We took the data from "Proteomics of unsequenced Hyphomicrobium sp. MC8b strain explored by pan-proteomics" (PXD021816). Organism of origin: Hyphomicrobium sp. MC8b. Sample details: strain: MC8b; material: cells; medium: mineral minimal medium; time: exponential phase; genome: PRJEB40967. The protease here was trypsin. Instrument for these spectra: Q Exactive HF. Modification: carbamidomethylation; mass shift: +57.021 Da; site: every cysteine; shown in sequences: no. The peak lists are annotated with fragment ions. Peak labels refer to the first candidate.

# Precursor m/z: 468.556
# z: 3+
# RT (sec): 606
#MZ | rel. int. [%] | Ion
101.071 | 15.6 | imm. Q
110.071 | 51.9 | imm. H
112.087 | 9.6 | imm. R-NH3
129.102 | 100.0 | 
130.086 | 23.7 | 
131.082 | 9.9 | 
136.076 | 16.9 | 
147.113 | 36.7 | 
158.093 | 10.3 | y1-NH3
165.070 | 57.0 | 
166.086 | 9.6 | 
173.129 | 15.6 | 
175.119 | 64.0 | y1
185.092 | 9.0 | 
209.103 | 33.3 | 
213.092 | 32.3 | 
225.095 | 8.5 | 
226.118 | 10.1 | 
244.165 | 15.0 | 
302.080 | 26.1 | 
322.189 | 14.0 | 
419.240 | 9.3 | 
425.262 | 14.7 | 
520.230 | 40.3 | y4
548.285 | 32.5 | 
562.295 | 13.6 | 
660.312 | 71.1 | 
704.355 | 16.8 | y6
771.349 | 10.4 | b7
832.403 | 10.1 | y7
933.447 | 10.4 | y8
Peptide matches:
- VM[+15.9949]SHTQALGQCR [99%]
Modified residues: oxidation on M2
Share of listed intensity explained: 30%
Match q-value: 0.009
Neutral mass: 1402.646 Da